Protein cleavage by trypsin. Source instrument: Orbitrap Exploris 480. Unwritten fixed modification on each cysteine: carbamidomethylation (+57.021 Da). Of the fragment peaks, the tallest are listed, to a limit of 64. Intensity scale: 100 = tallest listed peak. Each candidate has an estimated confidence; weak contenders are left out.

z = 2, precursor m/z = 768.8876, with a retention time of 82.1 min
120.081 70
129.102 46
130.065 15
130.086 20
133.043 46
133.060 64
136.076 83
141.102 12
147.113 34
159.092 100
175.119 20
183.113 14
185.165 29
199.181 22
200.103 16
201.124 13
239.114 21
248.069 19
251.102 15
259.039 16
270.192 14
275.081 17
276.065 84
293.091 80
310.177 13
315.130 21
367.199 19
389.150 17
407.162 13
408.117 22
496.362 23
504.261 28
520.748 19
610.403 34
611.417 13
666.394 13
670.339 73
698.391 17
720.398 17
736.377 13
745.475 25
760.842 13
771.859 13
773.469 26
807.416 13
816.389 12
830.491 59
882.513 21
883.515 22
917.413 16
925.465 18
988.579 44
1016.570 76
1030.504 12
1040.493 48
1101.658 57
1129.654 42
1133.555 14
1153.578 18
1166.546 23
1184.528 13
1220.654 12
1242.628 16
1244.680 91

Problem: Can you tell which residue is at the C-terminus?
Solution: N, that is, asparagine.

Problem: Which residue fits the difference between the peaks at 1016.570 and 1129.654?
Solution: The gap is 113.084, which matches leucine or isoleucine (L/I), residue mass 113.084.

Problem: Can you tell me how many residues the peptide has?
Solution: A total of 12 residues.

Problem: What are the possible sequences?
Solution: {"RILLNYGWLDCN": "99%"}

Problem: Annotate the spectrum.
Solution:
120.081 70 ?
129.102 46 ?
130.065 15 ?
130.086 20 ?
133.043 46 imm C(cam)
133.060 64 y1
136.076 83 imm Y
141.102 12 ?
147.113 34 ?
159.092 100 imm W
175.119 20 ?
183.113 14 ?
185.165 29 ?
199.181 22 ?
200.103 16 ?
201.124 13 ?
239.114 21 ?
248.069 19 ?
251.102 15 ?
259.039 16 ?
270.192 14 b2
275.081 17 y2-18
276.065 84 y2-17
293.091 80 y2
310.177 13 ?
315.130 21 ?
367.199 19 ?
389.150 17 internal LDC
407.162 13 ?
408.117 22 y3
496.362 23 b4
504.261 28 ?
520.748 19 ?
610.403 34 b5
611.417 13 ?
666.394 13 ?
670.339 73 ?
698.391 17 ?
720.398 17 ?
736.377 13 ?
745.475 25 a6
760.842 13 ?
771.859 13 ?
773.469 26 b6
807.416 13 ?
816.389 12 ?
830.491 59 b7
882.513 21 ?
883.515 22 ?
917.413 16 ?
925.465 18 ?
988.579 44 a8
1016.570 76 b8
1030.504 12 ?
1040.493 48 ?
1101.658 57 a9
1129.654 42 b9
1133.555 14 ?
1153.578 18 ?
1166.546 23 ?
1184.528 13 ?
1220.654 12 ?
1242.628 16 ?
1244.680 91 b10